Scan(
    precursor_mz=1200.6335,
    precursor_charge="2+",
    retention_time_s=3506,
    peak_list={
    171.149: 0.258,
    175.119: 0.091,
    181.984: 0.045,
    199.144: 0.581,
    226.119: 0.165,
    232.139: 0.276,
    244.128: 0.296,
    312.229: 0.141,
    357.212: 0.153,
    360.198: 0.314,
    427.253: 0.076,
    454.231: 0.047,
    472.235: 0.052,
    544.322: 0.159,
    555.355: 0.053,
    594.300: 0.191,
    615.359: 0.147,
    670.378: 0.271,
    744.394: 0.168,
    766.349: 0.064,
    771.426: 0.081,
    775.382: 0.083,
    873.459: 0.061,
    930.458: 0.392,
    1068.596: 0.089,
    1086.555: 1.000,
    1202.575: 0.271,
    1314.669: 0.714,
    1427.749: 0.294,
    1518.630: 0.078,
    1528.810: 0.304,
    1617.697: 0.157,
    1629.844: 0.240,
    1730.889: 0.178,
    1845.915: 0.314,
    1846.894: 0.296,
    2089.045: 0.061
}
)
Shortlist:
1. VVIN[+0.9840]KDTTTIIDGVGEEAAIQGR | 0.95
Modified residues: deamidation on N4
Formula: C102H174N28O38
Monoisotopic mass: 2399.2544 Da
Error: -0.8 ppm
Intensity explained: 81%
Backbone bonds with an ion: 17 of 22
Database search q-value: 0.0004
Neutral mass: 2399.252 Da
Order not fixed by the main ion series: I11-D12, G13-V14, G15-E16, A19-I20
Peak annotations: 171.149 [a2]; 175.119 [y1]; 199.144 [b2]; 232.139 [y2]; 244.128 [N[+0.9840]K internal]; 312.229 [b3]; 357.212 [IN[+0.9840]K internal]; 360.198 [y3]; 427.253 [b4]; 544.322 [y5]; 555.355 [b5]; 615.359 [y6]; 670.378 [b6]; 744.394 [y7]; 771.426 [b7]; 930.458 [y9]; 1068.596 [b10-H2O]; 1086.555 [y11]; 1314.669 [y13]; 1427.749 [y14]; 1528.810 [y15]; 1629.844 [y16]; 1730.889 [y17]; 1845.915 [y18]; 2089.045 [y20]

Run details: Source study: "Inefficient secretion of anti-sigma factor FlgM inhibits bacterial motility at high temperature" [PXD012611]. In terms of species, the sample is from Escherichia coli. Conditions of this sample: run type: fraction series; material: cells; pool: peptides of all growth temperatures (37°C and 42°C); extract: high pH reversed-phase peptide fraction. Proteins were subjected to digestion with trypsin. The measurements were made on Q Exactive.